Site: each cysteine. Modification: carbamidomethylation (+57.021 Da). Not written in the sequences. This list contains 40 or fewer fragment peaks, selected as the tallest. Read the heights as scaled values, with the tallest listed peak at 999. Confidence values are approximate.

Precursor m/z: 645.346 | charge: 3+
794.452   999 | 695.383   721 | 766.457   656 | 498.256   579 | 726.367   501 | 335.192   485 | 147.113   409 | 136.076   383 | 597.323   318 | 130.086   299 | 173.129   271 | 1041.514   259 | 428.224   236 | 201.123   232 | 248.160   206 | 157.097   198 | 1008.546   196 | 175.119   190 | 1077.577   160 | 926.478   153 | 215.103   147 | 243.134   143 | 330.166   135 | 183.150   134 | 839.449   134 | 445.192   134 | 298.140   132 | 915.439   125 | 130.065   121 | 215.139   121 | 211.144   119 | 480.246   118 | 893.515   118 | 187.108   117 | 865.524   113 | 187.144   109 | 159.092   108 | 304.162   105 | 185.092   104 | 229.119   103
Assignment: SPSRPLGVVDSIEVYSTK [firm]
Monoisotopic mass: 1933.0157 Da
Share of listed intensity explained: 92%
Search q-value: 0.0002
Source protein: Inter-alpha-trypsin inhibitor heavy chain H3 (ITIH3, F7AE68)
Residues: 25-42
Order taken from the database: S1-P2, S3-R4, P5-G7
Peak annotations: 130.086 [y1-NH3] | 136.076 [Y immonium] | 147.113 [y1] | 157.097 [a2] | 159.092 [y3-H2O++] | 173.129 [int SI-CO] | 183.150 [int PL-CO] | 185.092 [b2] | 187.108 [int VD-CO] | 201.123 [int SI] | 211.144 [int PL] | 215.103 [int VD] | 215.139 [int IE-CO] | 229.119 [int EV] | 243.134 [int IE] | 248.160 [y2] | 330.166 [int SIE] | 335.192 [y3] | 428.224 [b4] | 445.192 [int DSIE] | 480.246 [y4-H2O] | 498.256 [y4] | 597.323 [y5] | 695.383 [b7] | 726.367 [y6] | 766.457 [a8] | 794.452 [b8] | 839.449 [y7] | 865.524 [a9] | 893.515 [b9] | 926.478 [y8] | 1008.546 [b10] | 1041.514 [y9] | 1077.577 [b11-H2O]

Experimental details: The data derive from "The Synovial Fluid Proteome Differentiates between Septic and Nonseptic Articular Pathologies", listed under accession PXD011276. The sample under study is from Equus caballus. The study profiles the equine synovial fluid proteome to find protein markers that separate septic from non-septic joint disease, and osteoarthritis from osteochondrosis. Synovial fluid from clinically diagnosed horses and from healthy abattoir joints was compared by label-free quantitative proteomics. The runs here cover the healthy, osteoarthritis and osteochondrosis groups. Sample details: material: synovial fluid; health: osteochondrosis; extract: ProteoMiner low-abundance protein enrichment, on-bead tryptic digest. enzyme=trypsin. These spectra were measured on Q Exactive.